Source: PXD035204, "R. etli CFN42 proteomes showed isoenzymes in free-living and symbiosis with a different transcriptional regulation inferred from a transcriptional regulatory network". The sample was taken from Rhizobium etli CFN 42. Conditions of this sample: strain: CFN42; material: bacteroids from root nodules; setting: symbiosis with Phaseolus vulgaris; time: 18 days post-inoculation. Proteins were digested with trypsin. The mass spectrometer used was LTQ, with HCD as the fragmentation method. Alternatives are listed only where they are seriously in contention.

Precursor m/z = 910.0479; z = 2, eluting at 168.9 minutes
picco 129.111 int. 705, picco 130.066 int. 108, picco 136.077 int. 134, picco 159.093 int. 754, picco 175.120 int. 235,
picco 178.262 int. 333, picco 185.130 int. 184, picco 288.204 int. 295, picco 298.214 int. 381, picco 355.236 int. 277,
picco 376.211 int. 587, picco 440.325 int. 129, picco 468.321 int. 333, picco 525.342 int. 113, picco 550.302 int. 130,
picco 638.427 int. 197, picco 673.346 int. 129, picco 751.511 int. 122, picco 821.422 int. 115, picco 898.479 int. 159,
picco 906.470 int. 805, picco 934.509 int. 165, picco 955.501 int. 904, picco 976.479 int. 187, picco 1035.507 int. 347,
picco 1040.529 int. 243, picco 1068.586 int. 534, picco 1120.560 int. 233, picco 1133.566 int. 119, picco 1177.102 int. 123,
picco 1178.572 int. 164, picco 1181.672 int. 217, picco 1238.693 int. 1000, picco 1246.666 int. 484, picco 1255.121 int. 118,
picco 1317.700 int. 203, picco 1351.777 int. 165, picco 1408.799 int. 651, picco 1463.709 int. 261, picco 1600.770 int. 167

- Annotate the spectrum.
  175.120 -> y1 +R | 288.204 -> y2 +I | 898.479 -> y8 | 955.501 -> y9 +G | 1068.586 -> y10 +I | 1181.672 -> y11 +L | 1238.693 -> y12 +G | 1351.777 -> y13 +I | 1408.799 -> y14 +G | 185.130 -> b2 +IA | 298.214 -> b3 +L | 468.321 -> b5 +IG | 638.427 -> b7 +IG | 751.511 -> b8 +L | 440.325 -> a5 | 355.236 -> ALIG internal

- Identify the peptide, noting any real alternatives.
  IALIGIGLIGSSLAHDIR
Reliability: secure

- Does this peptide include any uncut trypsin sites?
  Count: 0.